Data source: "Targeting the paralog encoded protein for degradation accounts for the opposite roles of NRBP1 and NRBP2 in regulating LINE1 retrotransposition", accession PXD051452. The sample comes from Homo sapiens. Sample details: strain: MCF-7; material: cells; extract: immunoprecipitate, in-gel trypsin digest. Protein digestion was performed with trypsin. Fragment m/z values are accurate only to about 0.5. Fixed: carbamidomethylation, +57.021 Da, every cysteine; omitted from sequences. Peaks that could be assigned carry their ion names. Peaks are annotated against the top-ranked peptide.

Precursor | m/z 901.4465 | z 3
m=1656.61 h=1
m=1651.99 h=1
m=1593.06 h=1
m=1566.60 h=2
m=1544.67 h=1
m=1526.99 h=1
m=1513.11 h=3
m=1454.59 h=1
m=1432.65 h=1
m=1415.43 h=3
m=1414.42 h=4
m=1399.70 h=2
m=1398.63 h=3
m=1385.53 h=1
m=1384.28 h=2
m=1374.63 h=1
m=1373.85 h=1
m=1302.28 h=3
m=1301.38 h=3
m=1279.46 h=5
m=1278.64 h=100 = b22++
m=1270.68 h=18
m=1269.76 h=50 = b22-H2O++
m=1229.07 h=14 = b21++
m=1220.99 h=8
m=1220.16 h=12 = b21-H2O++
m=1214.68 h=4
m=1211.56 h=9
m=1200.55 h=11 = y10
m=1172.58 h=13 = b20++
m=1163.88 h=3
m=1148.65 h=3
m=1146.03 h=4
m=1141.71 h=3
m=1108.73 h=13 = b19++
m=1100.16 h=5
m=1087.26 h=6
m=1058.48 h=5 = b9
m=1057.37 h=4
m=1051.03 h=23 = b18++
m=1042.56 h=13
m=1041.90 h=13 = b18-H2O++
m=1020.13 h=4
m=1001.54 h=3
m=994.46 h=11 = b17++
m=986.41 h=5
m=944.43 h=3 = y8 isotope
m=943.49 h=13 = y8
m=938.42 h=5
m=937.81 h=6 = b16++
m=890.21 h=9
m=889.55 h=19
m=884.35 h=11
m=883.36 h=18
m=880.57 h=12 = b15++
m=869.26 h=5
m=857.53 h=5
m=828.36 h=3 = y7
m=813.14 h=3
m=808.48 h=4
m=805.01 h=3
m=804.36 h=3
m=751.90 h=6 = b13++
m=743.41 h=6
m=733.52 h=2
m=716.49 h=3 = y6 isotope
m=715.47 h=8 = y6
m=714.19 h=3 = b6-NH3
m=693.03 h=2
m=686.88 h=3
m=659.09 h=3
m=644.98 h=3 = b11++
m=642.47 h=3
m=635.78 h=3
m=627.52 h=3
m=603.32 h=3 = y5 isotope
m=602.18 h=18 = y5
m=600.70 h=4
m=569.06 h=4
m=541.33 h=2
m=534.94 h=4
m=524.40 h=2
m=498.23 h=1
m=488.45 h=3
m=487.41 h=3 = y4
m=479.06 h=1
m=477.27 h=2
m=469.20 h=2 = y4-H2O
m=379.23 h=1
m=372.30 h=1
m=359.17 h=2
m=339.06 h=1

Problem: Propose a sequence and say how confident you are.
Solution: {"QEDKDDLDVTELTNE[+14.0157]DLLDQLVK": "85%", "other": "15%"}

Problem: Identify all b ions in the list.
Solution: b9, b11, b13, b15, b16, b17, b18, b19, b20, b21 and b22.

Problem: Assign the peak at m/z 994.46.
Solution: Ion: b17++. m/z: 994.46. Corresponds to the first 17 residues (QEDKDDLDVTELTNEDL), charge 2+.

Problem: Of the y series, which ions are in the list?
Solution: y4, y5, y6, y7, y8 and y10.

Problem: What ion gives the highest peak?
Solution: m/z 1278.64 is identified as b22++, representing the first 22 residues (QEDKDDLDVTELTNEDLLDQLV), charge 2+.